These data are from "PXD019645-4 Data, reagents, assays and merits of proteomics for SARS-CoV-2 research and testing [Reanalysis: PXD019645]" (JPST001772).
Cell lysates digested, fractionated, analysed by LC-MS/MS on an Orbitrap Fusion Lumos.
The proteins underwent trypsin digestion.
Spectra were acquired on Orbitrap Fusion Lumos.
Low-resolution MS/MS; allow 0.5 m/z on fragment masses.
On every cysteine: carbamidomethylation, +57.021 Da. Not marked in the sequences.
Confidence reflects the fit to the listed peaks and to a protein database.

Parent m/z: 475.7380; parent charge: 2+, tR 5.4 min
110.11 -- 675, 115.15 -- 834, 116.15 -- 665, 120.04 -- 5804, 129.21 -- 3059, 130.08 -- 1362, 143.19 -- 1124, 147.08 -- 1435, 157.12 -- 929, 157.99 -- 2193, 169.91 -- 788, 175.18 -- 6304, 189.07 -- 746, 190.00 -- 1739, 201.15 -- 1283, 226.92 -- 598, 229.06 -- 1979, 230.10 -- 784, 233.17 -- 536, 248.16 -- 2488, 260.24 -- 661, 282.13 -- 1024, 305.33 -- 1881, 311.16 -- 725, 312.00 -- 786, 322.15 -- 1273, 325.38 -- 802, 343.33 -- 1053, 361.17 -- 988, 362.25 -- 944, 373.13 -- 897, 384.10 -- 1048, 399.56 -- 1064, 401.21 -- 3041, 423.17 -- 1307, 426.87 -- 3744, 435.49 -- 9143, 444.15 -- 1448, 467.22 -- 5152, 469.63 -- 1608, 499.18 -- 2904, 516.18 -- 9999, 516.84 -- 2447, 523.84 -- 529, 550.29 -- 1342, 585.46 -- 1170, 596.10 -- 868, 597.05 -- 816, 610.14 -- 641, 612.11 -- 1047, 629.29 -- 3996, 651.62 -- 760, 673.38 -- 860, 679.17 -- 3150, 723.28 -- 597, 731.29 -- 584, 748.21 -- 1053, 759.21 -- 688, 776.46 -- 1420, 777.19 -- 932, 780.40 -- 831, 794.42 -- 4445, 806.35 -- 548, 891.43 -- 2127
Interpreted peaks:
| m/z | ion |
|---|---|
| 175.18 | y1 +R |
| 322.15 | y2 +F |
| 435.49 | y3 +I |
| 550.29 | y4 +D |
| 794.42 | y6 +DE |
| 401.21 | b3 +RDE |
| 516.18 | b4 +D |
| 629.29 | b5 +I |
| 776.46 | b6 +F |
| 157.12 | y1-H2O |
| 384.10 | b3-NH3 |
| 499.18 | b4-NH3 |
| 129.21 | a1 |
| 373.13 | a3 |
| 467.22 | parent-H2O^2+ |
| 120.04 | imm F |
Likeliest peptide: RDEDIFR, 0.50; or RDEDLFR, 0.50
The I/L forms fit the peaks equally well.